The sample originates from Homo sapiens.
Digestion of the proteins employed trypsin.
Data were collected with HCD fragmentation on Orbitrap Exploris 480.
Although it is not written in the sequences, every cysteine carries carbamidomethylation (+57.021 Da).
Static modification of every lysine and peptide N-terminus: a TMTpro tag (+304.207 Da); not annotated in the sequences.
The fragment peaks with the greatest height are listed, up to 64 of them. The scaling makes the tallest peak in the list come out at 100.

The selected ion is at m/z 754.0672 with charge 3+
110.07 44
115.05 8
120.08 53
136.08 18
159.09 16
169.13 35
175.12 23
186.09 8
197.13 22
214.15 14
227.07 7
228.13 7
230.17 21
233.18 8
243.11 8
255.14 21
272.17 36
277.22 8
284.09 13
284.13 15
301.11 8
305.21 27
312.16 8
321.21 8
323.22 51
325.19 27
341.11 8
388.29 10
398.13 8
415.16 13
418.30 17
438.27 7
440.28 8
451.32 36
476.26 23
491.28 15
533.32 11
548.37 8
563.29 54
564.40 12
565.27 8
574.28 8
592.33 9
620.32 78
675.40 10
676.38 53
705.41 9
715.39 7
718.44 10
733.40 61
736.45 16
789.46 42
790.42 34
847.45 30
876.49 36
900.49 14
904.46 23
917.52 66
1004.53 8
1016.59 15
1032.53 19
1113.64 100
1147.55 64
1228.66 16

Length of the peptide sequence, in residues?
Number of residues: 19.

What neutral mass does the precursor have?
2259.180 Da, i.e. (m/z − 1.00728) × 3.

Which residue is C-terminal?
Arginine, symbol R.

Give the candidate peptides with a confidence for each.
GEELGGGQDPVQLLSGFPR
Posterior probability: 0.99
Not ruled out: none

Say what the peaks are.
115.05: int. GG; 120.08: F immonium; 169.13: int. PV-CO; 175.12: y1; 186.09: int. GQ; 197.13: int. PV; 228.13: int. VQ; 243.11: int. GGQ; 255.14: y2-NH3; 272.17: y2; 301.11: int. GQD; 305.21: cleaved tag; 312.16: int. DPV; 325.19: int. PVQ; 438.27: int. PVQL; 476.26: y4; 491.28: b2; 563.29: y5; 592.33: a3; 620.32: b3; 676.38: y6; 705.41: a4; 715.39: b4-H2O; 733.40: b4; 789.46: y7; 790.42: b5; 847.45: b6; 900.49: y8-NH3; 904.46: b7; 917.52: y8; 1004.53: a8; 1016.59: y9; 1032.53: b8; 1113.64: y10; 1147.55: b9; 1228.66: y11